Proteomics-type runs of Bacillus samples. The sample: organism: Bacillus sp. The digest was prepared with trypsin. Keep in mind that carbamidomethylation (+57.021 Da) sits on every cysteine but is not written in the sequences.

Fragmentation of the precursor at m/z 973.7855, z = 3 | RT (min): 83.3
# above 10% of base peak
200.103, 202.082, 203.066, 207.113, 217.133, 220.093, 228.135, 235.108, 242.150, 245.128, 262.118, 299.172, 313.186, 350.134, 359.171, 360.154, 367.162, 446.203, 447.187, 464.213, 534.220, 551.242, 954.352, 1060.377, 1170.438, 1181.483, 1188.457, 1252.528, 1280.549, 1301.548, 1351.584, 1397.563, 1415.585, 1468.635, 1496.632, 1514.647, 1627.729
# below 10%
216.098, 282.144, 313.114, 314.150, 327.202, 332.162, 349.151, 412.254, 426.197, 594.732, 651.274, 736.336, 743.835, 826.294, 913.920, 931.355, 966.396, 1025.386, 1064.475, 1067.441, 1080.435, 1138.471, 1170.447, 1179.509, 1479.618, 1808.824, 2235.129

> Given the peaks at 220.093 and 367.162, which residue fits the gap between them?
Observed 147.069, residue mass 147.068, matched to phenylalanine (F).

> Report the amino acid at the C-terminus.
Serine, i.e. S.

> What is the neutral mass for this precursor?
By the relation M = (m/z − 1.00728) × 3, M is 2918.335 Da.

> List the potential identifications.
- YATDDNNHEGALNVIQAVLDNTSPFNS (high, 99%)

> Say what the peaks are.
200.10 is internal-QA | 202.08 is y2-H2O | 203.07 is y2-NH3 | 207.11 is a2 | 216.10 is internal-NT | 217.13 is internal-PF-CO | 220.09 is y2 | 228.14 is internal-LN | 235.11 is b2 | 242.15 is internal-IQ | 245.13 is internal-PF | 262.12 is internal-FN | 299.17 is internal-ALN | 313.19 is internal-IQA | 314.15 is internal-SPF-H2O | 327.20 is internal-LNV | 332.16 is internal-SPF | 349.15 is y3-H2O | 350.13 is y3-NH3 | 359.17 is internal-PFN | 367.16 is y3 | 412.25 is internal-VIQA | 446.20 is y4-H2O | 447.19 is y4-NH3 | 464.21 is y4 | 534.22 is y5-NH3 | 551.24 is y5 | 594.73 is b11++ | 651.27 is b12++ | 913.92 is b17++ | 931.36 is b8 | 1170.45 is b11-H2O | 1188.46 is b11 | 1301.55 is b12 | 1397.56 is b13-H2O | 1415.59 is b13 | 1496.63 is b14-H2O | 1514.65 is b14 | 1627.73 is b15 | 1808.82 is b17-H2O

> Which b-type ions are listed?
b2, b8, b11, b12, b13, b14, b15 and b17.

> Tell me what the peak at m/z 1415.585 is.
m/z 1415.585 is b13: the first 13 residues (YATDDNNHEGALN), charge 1+.